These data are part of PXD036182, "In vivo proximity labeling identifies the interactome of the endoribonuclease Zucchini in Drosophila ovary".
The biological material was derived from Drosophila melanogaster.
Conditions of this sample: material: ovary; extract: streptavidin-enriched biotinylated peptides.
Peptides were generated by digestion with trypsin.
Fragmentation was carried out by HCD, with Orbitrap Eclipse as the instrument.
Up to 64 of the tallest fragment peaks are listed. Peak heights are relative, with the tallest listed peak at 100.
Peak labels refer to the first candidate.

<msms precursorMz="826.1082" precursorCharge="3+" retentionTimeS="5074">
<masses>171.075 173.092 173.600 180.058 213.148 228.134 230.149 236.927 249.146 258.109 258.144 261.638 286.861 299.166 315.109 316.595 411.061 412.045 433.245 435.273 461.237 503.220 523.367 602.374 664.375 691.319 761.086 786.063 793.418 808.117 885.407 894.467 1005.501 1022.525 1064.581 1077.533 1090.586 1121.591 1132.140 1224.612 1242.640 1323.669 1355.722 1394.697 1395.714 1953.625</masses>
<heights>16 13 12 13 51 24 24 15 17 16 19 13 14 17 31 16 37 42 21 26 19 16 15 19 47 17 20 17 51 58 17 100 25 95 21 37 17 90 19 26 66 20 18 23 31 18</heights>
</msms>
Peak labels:
m/z 228.13: internal VQ
m/z 258.11: internal EQ
m/z 433.25: b7++
m/z 435.27: y3
m/z 461.24: internal PSYI
m/z 664.38: y5
m/z 793.42: y6
m/z 894.47: y7
m/z 1005.50: y8-NH3
m/z 1022.53: y8
m/z 1121.59: y9
m/z 1242.64: b10
m/z 1355.72: b11
Putative peptide: YKPSYILFTEIVQTEQTFLR
Estimated confidence: probable, 90%
Formula: C117H178N26O33 | Mass error: -0.9 ppm | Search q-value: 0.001 | Protein: ATP-dependent RNA helicase DHX33 (ath, Q9VL25) | Protein positions: 652-671